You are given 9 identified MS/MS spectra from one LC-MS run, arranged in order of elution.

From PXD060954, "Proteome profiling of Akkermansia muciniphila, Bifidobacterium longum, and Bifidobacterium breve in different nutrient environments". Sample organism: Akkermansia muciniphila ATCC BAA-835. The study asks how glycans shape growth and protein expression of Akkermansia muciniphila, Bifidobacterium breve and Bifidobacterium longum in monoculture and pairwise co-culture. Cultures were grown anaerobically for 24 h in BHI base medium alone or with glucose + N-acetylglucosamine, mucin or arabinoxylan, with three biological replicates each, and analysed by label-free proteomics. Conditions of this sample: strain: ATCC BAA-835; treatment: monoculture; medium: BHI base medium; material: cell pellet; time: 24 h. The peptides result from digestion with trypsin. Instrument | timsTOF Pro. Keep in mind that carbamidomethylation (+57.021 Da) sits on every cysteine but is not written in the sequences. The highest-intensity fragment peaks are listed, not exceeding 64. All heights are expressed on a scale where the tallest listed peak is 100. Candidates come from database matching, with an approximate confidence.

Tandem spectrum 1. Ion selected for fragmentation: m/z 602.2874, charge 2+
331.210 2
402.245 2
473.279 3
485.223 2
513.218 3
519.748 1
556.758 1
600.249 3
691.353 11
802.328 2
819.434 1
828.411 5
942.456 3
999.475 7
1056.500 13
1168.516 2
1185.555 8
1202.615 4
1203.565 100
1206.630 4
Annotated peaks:
| m/z | ion |
|---|---|
| 331.210 | y3 |
| 402.245 | y4 |
| 473.279 | y5 |
| 691.353 | y7 |
| 828.411 | y8 |
| 942.456 | y10 |
| 999.475 | y11 |
| 1056.500 | y12 |
| 513.218 | b6 |
| 600.249 | b7 |
| 802.328 | b9 |
| 519.748 | y12-H2O++ |
| 485.223 | a6 |
| 1203.565 | prec |
ID: FGGGGHSMAAGVR
Match confidence: firm, 98%

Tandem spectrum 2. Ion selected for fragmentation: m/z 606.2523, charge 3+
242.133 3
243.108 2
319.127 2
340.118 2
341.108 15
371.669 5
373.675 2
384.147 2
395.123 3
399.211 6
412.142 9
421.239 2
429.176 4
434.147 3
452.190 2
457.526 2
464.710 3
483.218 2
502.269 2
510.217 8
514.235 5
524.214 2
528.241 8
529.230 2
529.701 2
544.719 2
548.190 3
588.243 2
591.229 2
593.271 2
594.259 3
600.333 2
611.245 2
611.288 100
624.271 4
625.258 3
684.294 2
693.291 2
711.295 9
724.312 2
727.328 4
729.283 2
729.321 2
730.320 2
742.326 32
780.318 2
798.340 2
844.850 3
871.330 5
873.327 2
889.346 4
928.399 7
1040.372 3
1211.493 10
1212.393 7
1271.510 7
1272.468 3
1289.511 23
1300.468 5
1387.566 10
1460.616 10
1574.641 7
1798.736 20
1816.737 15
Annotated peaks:
| m/z | ion |
|---|---|
| 399.211 | y3 |
| 514.235 | y4 |
| 611.288 | y5 |
| 742.326 | y6 |
| 371.669 | y6++ |
| 928.399 | y7 |
| 464.710 | y7++ |
| 544.719 | y8++ |
| 588.243 | y9++ |
| 1289.511 | y10 |
| 730.320 | y12++ |
| 1574.641 | y13 |
| 844.850 | y14++ |
| 243.108 | b2 |
| 429.176 | b4 |
| 528.241 | b5 |
| 729.321 | b7 |
| 889.346 | b8 |
| 593.271 | y5-H2O |
| 594.259 | y5-NH3 |
| 724.312 | y6-H2O |
| 1271.510 | y10-H2O |
| 1272.468 | y10-NH3 |
| 341.108 | b3-NH3 |
| 412.142 | b4-NH3 |
| 624.271 | b6-H2O |
| 625.258 | b6-NH3 |
| 711.295 | b7-H2O |
| 871.330 | b8-H2O |
| 1816.737 | prec |
| 434.147 | int(SCW) |
| 548.190 | int(NSCW) |
ID: QNDAVNSCWMPDSHR
Match confidence: firm, 99%

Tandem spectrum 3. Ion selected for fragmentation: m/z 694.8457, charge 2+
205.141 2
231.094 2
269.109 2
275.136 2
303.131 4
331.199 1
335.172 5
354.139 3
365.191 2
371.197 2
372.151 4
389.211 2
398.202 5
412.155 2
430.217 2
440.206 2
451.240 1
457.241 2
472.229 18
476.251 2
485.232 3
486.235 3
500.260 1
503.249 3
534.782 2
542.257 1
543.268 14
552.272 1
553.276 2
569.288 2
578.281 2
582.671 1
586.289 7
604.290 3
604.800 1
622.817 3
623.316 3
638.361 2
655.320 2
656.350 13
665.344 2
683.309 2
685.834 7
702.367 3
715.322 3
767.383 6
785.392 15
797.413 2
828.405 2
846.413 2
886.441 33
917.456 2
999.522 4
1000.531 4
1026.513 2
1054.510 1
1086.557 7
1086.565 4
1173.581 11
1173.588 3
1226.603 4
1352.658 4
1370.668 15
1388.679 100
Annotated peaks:
| m/z | ion |
|---|---|
| 335.172 | y3 |
| 472.229 | y4 |
| 543.268 | y5 |
| 656.350 | y6 |
| 785.392 | y7 |
| 886.441 | y8 |
| 999.522 | y9 |
| 500.260 | y9++ |
| 1086.565 | y10 |
| 1173.588 | y11 |
| 622.817 | y12++ |
| 303.131 | b4 |
| 503.249 | b6 |
| 604.290 | b7 |
| 846.413 | b9 |
| 917.456 | b10 |
| 1054.510 | b11 |
| 767.383 | y7-H2O |
| 534.782 | y10-H2O++ |
| 1226.603 | y12-H2O |
| 372.151 | b5-H2O |
| 485.232 | b6-H2O |
| 715.322 | b8-H2O |
| 828.405 | b9-H2O |
| 1026.513 | a11 |
| 685.834 | prec-H2O++ |
| 1388.679 | prec |
| 231.094 | int(TE) |
| 623.316 | y12++ iso1 |
| 1000.531 | y9 iso1 |
ID: SGASSLTELAHMGK
Match confidence: firm, 99%

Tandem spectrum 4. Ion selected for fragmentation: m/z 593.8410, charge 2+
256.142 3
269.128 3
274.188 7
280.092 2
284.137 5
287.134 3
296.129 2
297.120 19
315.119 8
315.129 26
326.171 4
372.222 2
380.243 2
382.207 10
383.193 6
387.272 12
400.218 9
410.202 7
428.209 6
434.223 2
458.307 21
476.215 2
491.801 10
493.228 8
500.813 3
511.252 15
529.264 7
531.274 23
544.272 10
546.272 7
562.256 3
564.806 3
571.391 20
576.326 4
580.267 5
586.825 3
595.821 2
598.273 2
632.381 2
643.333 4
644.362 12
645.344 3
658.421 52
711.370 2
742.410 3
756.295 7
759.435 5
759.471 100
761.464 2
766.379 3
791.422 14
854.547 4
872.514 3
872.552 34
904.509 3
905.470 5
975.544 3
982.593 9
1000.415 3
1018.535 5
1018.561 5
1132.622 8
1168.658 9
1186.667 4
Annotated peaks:
| m/z | ion |
|---|---|
| 274.188 | y2 |
| 387.272 | y3 |
| 458.307 | y4 |
| 571.391 | y5 |
| 658.421 | y6 |
| 759.471 | y7 |
| 380.243 | y7++ |
| 872.552 | y8 |
| 500.813 | y9++ |
| 315.129 | b3 |
| 428.209 | b4 |
| 529.264 | b5 |
| 854.547 | y8-H2O |
| 982.593 | y9-H2O |
| 491.801 | y9-H2O++ |
| 297.120 | b3-H2O |
| 410.202 | b4-H2O |
| 511.252 | b5-H2O |
| 598.273 | b6-H2O |
| 711.370 | b7-H2O |
| 287.134 | a3 |
| 400.218 | a4 |
ID: EGQITSLALVR
Match confidence: firm, 99%

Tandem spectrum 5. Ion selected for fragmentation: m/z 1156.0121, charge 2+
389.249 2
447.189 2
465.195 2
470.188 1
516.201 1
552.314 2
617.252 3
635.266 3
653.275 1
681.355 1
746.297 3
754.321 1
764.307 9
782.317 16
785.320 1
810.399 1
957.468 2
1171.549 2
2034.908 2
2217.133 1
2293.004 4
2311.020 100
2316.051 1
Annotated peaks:
| m/z | ion |
|---|---|
| 389.249 | y3 |
| 552.314 | y4 |
| 681.355 | y5 |
| 810.399 | y6 |
| 957.468 | y7 |
| 2034.908 | y18 |
| 465.195 | b4 |
| 653.275 | b6 |
| 782.317 | b7 |
| 447.189 | b4-H2O |
| 635.266 | b6-H2O |
| 764.307 | b7-H2O |
| 754.321 | a7 |
| 2311.020 | prec |
ID: FESTSTEPGETTSFEEYLTR
Match confidence: good, 90%

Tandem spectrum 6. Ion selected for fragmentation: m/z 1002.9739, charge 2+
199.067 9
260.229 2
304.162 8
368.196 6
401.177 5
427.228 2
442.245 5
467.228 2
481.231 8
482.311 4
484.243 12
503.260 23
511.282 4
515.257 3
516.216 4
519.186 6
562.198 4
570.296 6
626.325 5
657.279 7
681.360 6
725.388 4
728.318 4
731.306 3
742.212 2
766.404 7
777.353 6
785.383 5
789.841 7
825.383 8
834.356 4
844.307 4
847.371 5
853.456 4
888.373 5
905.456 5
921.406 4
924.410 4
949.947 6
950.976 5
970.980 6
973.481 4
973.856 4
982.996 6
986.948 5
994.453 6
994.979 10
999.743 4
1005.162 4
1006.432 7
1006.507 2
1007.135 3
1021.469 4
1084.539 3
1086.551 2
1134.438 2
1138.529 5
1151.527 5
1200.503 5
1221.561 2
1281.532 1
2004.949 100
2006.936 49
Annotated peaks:
| m/z | ion |
|---|---|
| 503.260 | y4 |
| 921.406 | y8 |
| 1151.527 | y10 |
| 825.383 | y15++ |
| 484.243 | b5 |
| 626.325 | b7 |
| 725.388 | b8 |
| 1084.539 | b11 |
| 467.228 | b5-NH3 |
| 970.980 | prec-CH4SO++ |
| 994.453 | prec-NH3++ |
| 2004.949 | prec |
ID: GQGLQAAVEMVDGM(+15.99)VQEAR
Match confidence: good, 85%

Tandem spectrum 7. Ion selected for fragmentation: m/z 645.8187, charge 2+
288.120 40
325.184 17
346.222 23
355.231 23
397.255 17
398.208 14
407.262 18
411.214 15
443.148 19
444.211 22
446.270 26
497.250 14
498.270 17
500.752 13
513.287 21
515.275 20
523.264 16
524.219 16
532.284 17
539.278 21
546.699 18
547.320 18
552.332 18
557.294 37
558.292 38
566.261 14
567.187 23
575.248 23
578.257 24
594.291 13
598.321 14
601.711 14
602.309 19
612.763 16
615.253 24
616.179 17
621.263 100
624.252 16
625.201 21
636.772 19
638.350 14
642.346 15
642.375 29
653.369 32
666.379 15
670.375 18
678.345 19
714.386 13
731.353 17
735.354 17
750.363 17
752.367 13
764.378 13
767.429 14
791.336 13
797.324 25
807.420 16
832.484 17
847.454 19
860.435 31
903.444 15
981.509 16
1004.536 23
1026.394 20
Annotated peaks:
| m/z | ion |
|---|---|
| 524.219 | y5 |
| 621.263 | y6 |
| 557.294 | b6 |
| 670.375 | b7 |
| 767.429 | b8 |
| 539.278 | b6-H2O |
| 1004.536 | b11-CH4SO |
ID: LTGGLDLPPGM(+15.99)GF
Match confidence: good, 90%

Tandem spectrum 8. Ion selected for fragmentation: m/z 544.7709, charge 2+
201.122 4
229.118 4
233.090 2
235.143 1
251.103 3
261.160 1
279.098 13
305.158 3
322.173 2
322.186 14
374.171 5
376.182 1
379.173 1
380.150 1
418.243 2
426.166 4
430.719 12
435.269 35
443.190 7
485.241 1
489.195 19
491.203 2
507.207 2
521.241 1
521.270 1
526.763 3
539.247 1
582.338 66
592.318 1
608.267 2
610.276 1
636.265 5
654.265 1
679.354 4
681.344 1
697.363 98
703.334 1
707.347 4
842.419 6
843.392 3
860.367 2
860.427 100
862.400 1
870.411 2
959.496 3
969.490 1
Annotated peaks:
| m/z | ion |
|---|---|
| 322.186 | y2 |
| 435.269 | y3 |
| 582.338 | y4 |
| 697.363 | y5 |
| 860.427 | y6 |
| 430.719 | y6++ |
| 959.496 | y7 |
| 229.118 | b2 |
| 507.207 | b4 |
| 305.158 | y2-NH3 |
| 418.243 | y3-NH3 |
| 679.354 | y5-H2O |
| 842.419 | y6-H2O |
| 374.171 | b3-H2O |
| 489.195 | b4-H2O |
| 636.265 | b5-H2O |
| 201.122 | a2 |
| 251.103 | int(YD-CO) |
| 261.160 | int(FL) |
| 279.098 | int(YD) |
| 426.166 | int(YDF) |
| 539.247 | int(YDFL) |
ID: EVYDFLFR
Match confidence: firm, 99%

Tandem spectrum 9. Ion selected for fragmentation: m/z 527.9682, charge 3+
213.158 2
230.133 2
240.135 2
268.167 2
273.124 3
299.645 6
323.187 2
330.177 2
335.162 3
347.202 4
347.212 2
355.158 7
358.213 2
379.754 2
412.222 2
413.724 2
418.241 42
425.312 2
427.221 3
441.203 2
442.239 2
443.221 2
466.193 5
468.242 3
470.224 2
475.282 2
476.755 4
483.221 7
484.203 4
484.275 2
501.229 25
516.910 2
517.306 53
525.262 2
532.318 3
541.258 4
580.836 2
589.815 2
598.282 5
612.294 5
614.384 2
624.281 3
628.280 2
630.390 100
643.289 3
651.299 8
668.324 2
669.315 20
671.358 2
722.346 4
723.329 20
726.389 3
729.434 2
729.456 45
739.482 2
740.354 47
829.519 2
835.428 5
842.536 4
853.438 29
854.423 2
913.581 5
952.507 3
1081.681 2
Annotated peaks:
| m/z | ion |
|---|---|
| 347.202 | y3 |
| 418.241 | y4 |
| 517.306 | y5 |
| 630.390 | y6 |
| 729.456 | y7 |
| 842.536 | y8 |
| 913.581 | y9 |
| 1081.681 | y11 |
| 501.229 | b5 |
| 598.282 | b6 |
| 669.315 | b7 |
| 740.354 | b8 |
| 853.438 | b9 |
| 952.507 | b10 |
| 330.177 | y3-NH3 |
| 483.221 | b5-H2O |
| 484.203 | b5-NH3 |
| 651.299 | b7-H2O |
| 722.346 | b8-H2O |
| 723.329 | b8-NH3 |
| 835.428 | b9-H2O |
| 213.158 | int(IV) |
| 240.135 | int(PAA) |
| 355.158 | int(DPAA) |
| 425.312 | int(IVIV) |
ID: QSGLDPAAIVIVATAR
Match confidence: firm, 99%